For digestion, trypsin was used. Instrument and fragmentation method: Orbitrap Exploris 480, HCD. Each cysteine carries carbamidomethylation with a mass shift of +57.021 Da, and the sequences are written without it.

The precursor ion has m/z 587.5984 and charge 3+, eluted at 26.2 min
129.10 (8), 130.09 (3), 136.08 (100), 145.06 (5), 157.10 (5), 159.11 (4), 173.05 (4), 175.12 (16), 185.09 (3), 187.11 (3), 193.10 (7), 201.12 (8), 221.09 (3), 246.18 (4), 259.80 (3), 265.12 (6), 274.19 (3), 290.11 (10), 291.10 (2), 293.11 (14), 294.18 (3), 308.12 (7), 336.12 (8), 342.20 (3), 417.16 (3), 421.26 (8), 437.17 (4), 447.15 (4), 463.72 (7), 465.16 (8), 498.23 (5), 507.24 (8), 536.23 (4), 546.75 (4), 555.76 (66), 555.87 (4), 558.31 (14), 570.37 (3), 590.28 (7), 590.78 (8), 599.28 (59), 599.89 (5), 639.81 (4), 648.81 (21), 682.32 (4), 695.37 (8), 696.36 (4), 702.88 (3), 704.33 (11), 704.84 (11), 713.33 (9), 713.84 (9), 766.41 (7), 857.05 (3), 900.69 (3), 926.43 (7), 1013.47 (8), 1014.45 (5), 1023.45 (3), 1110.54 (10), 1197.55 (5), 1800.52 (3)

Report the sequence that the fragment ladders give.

At charge 3+, a precursor m/z of 587.5984 gives a neutral mass of 1759.773 Da.

y ions, from the C-terminus, starting at water plus a proton (19.018):
y1 175.12: +156.10 = R
y2 274.19: +99.07 = V
y3 421.26: +147.07 = F
y4 558.31: +137.05 = H
y5 695.37: +137.06 = H
y6 766.41: +71.04 = A
y7 926.43: +160.02 = C(+57.02)
y8 1013.47: +87.04 = S
y9 1110.54: +97.07 = P
Difference between MH+ and the last y ion: 650.24 = a gap (residues unknown)

Starting from a proton (1.007), the b series reads from the N-terminus:
b2 173.05: +172.04 = tentatively D + G, order unknown
b3 336.12: +163.07 = Y
b4 465.16: +129.04 = E

Between the cleavages of b 465.16 and y 1110.54, by the precursor mass: 186.09 = tentatively W, or S + V, order unknown

Partial sequence: {172.04}YE{186.09}PSCAHHFVR.

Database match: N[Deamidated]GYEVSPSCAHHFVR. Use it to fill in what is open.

N[Deamidated]G weighs 172.048, for the gap of 172.04.
VS weighs 186.100, for the gap of 186.09.
Whole peptide: calculated 1759.774 Da, measured 1759.773.

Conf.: 0.98
Matched peaks: 136.08 = Y immonium; 145.06 = a2; 157.10 = int(SP-CO); 159.11 = int(VS-CO); 173.05 = b2; 175.12 = y1; 185.09 = int(SP); 187.11 = int(VS); 193.10 = int(GY-CO); 221.09 = int(GY); 265.12 = int(YE-CO); 274.19 = y2; 293.11 = int(YE); 308.12 = a3; 336.12 = b3; 421.26 = y3; 437.17 = a4; 447.15 = b4-H2O; 463.72 = y7++; 465.16 = b4; 498.23 = y8-H2O++; 507.24 = y8++; 546.75 = y9-H2O++; 555.76 = y9++; 558.31 = y4; 590.28 = y10-H2O++; 590.78 = y10-NH3++; 599.28 = y10++; 639.81 = y11-H2O++; 648.81 = y11++; 695.37 = y5; 704.33 = y12-H2O++; 704.84 = y12-NH3++; 713.33 = y12++; 713.84 = y12++ iso1; 766.41 = y6; 926.43 = y7; 1013.47 = y8; 1110.54 = y9; 1197.55 = y10